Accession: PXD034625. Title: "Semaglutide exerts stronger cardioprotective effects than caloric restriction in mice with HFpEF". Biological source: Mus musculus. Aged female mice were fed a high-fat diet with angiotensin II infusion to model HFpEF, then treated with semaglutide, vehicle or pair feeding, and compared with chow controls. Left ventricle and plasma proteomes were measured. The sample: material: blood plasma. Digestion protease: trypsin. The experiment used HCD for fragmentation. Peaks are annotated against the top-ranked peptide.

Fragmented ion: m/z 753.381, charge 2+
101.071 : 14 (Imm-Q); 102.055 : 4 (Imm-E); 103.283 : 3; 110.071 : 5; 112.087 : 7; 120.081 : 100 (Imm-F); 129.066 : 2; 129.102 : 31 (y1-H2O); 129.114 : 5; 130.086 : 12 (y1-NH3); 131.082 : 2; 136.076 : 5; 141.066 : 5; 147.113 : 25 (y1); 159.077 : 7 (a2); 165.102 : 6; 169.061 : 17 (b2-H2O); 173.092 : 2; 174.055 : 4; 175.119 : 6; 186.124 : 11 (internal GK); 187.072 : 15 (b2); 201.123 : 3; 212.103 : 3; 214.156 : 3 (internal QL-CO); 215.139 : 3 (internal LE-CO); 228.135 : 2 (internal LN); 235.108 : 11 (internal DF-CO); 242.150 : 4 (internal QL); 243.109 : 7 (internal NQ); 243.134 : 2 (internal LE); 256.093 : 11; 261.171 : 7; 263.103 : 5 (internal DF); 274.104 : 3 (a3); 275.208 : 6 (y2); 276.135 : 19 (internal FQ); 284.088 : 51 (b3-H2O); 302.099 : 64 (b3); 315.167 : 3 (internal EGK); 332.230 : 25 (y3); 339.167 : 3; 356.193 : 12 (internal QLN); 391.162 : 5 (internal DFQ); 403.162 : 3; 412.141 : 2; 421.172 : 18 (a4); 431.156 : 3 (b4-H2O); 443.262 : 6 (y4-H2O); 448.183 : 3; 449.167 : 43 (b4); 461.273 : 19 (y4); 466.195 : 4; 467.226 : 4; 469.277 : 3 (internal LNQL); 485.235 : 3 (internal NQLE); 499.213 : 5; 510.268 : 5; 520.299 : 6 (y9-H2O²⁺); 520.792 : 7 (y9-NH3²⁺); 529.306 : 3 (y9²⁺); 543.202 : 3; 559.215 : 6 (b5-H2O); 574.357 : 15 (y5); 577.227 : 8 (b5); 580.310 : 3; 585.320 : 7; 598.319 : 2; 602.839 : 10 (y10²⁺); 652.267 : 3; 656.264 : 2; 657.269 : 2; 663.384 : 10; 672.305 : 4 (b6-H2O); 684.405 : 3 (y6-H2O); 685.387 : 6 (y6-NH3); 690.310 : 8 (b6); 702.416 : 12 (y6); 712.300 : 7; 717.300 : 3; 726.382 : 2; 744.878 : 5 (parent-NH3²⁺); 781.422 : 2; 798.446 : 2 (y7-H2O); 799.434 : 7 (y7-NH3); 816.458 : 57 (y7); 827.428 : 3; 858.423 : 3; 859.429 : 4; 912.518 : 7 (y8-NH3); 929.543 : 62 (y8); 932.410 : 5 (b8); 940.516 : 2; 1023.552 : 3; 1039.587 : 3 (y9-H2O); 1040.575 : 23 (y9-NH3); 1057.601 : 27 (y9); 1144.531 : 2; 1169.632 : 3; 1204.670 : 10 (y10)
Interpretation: [Formyl]-GTDFQLNQLEGKK (confidence 85%)
Chemical formula: C65H104N18O23; Theoretical neutral mass: 1504.7522 Da; Matched intensity: 83%; Bonds covered: 11 of 12; Order taken from the database: G1-T2